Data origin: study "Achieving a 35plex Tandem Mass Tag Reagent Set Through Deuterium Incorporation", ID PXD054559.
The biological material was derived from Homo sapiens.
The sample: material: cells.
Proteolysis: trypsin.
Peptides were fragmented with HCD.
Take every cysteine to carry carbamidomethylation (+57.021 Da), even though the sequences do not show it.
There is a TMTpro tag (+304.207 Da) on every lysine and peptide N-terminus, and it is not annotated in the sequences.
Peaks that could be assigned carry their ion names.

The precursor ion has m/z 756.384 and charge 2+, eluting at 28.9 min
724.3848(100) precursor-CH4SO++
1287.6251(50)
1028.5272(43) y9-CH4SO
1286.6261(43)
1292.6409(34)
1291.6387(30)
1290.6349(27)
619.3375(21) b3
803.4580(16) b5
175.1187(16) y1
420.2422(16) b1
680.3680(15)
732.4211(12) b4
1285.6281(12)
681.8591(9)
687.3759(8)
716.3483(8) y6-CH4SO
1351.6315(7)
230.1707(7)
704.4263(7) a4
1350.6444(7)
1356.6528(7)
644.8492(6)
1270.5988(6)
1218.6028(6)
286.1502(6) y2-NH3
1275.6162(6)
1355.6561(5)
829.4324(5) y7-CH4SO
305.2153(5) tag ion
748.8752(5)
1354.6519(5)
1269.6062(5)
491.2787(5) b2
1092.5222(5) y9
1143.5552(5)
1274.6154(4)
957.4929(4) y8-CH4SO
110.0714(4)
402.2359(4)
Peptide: DAQIAM(ox)MQQR - 55% or DAQIAMM(ox)QQR - 45%
Measured neutral mass: 1510.753 Da